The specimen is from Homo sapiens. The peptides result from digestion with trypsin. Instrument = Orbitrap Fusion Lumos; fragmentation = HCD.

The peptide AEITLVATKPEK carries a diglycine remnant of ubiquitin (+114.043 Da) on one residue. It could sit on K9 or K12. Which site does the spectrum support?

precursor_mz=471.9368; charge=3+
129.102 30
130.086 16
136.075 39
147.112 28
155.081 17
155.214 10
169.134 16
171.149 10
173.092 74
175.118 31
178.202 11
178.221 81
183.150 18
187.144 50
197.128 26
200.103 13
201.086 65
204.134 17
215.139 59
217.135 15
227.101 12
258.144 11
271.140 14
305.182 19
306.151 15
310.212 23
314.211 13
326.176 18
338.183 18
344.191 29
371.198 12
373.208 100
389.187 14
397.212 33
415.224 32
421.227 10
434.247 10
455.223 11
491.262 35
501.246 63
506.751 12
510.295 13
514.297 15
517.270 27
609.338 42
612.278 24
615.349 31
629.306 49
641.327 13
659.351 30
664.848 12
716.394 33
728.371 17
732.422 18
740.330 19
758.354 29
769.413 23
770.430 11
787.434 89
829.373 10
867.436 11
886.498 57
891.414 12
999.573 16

The position is K9, as in AEITLVATK[GG]PEK. Localization to K9 is in line with y1 at 147.112 and y3 at 373.208; localization to K12 is not.

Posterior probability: 99%
Identified fragments:
129.102 → y1-H2O
130.086 → y1-NH3
147.112 → y1
173.092 → a2
201.086 → b2
258.144 → y2-H2O
373.208 → y3
397.212 → b4-H2O
415.224 → b4
510.295 → b5-H2O
514.297 → internal-VATK[GG]
615.349 → y4
716.394 → y5
769.413 → y6-H2O
787.434 → y6
886.498 → y7
999.573 → y8